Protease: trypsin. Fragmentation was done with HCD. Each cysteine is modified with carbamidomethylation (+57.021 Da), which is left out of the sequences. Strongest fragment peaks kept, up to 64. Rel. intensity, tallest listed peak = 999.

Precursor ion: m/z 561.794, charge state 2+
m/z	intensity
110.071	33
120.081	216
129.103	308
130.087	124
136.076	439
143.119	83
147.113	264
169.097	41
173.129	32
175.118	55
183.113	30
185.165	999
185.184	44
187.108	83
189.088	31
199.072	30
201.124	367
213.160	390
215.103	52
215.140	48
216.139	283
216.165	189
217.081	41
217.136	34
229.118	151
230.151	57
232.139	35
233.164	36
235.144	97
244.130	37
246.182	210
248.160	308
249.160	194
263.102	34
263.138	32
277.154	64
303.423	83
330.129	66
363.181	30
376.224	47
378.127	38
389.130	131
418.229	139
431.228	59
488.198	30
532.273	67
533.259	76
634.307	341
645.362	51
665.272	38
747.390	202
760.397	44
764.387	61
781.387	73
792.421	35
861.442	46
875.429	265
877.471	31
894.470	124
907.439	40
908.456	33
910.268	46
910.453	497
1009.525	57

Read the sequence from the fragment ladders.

Neutral mass 1121.573 Da (precursor m/z 561.794, 2+).

y-ion series, C-terminus onward, starting at 19.018 (water plus a proton):
y1 147.113: +128.095 = K
y2 248.160: +101.047 = T
y3 363.181: +115.021 = D
y5 634.307: +271.126 = a gap that fits D + R (order open)
y6 781.387: +147.080 = F
y7 894.470: +113.083 = L/I
Step from the final y ion to the whole peptide (MH+): 228.11 = a gap that fits D + L/I, or E + V, or M + P (order open)

Take a proton (1.007) as the start and read the b series from the N-terminus:
b2 229.118: +228.111 = a gap that fits D + L/I, or E + V, or M + P (order open)
b? 645.362: +416.244 = a stretch that the mass alone does not identify
b? 760.397: +115.035 = D
b? 875.429: +115.032 = D
Final b -> MH+ less water: 229.14 = a gap that fits K + T (order open)

b 645.362 plus y 634.307 differs from the neutral mass plus two protons by 156.08 = R

These steps get as far as <gap 228.111>LFRDDTK, leaving the gaps open. Mass does not tell L from I, so L stands for either.

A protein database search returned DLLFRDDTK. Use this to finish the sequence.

DL accounts for the 228.111 gap (calc. 228.111).
Calculated mass 1121.572 Da; observed 1121.573 Da.

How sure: confident
Fragment annotation:
120.08,imm. F
129.10,y1-H2O
130.09,y1-NH3
147.11,y1
201.12,a2
229.12,b2
230.15,y2-H2O
248.16,y2
363.18,y3
634.31,y5
645.36,b5
760.40,b6
781.39,y6
875.43,b7
894.47,y7